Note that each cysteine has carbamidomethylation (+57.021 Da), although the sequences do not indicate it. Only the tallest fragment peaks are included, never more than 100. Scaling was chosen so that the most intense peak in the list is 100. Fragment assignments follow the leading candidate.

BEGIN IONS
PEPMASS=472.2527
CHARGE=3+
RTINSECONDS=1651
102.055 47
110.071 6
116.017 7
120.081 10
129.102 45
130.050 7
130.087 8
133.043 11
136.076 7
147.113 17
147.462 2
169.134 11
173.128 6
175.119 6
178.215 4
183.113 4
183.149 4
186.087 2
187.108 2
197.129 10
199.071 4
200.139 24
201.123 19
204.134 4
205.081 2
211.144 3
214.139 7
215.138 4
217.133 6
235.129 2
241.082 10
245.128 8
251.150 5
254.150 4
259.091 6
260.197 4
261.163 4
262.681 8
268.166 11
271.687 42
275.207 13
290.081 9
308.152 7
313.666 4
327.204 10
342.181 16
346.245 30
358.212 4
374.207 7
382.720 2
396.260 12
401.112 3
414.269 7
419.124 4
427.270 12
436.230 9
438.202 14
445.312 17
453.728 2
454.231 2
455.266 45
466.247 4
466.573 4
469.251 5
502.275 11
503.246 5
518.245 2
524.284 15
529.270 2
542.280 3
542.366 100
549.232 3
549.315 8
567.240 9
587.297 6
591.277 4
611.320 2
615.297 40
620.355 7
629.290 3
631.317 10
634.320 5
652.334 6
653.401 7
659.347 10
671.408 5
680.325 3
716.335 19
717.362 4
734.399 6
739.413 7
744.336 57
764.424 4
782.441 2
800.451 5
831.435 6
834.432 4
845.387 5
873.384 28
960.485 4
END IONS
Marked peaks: 147.113 [y1 +K]; 275.207 [y2 +K]; 346.245 [y3 +A]; 445.312 [y4 +V]; 542.366 [y5 +P]; 271.687 [y5^2]; 671.408 [y6 +E]; 800.451 [y7 +E]; 960.485 [y8 +C]; 659.347 [y11^2 +PFI]; 342.181 [b3 +PPF]; 455.266 [b4 +I]; 615.297 [b5 +C]; 744.336 [b6 +E]; 873.384 [b7 +E]; 129.102 [y1-18]; 130.087 [y1-17]; 653.401 [y6-18]; 327.204 [y6-18^2]; 782.441 [y7-18]; 427.270 [a4]; 587.297 [a5]; 716.335 [a6]; 845.387 [a7]; 466.247 [prec-18^3]; 466.573 [prec-17^3]; 169.134 [int PV-28]; 197.129 [int PV]; 200.139 [int AK]; 217.133 [int PF-28]; 241.082 [int EE-18]; 245.128 [int PF]; 259.091 [int EE]; 261.163 [int FI]; 268.166 [int PVA]; 290.081 [int CE]; 358.212 [int PFI]; 396.260 [int PVAK]; 401.112 [int CEE-18]; 419.124 [int CEE]; 518.245 [int PFIC]; 102.055 [imm(E)]; 120.081 [imm(F)]; 133.043 [imm(C(cam))]
Best candidate: PPFICEEPVAKK
Certainty: 99%
Calculated monoisotopic mass: 1413.7326 Da
Mass error: +2.6 ppm
Bonds covered: 10 of 11
Precursor neutral mass: 1413.736 Da
Specificity: one end was not made by the enzyme
Order taken from the database: P2-F3

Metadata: The sample: run type: standard; material: synthetic tryptic peptide pool. MS instrument: Orbitrap Fusion ETD | fragmentation: HCD. Sample: chemically synthesised peptides.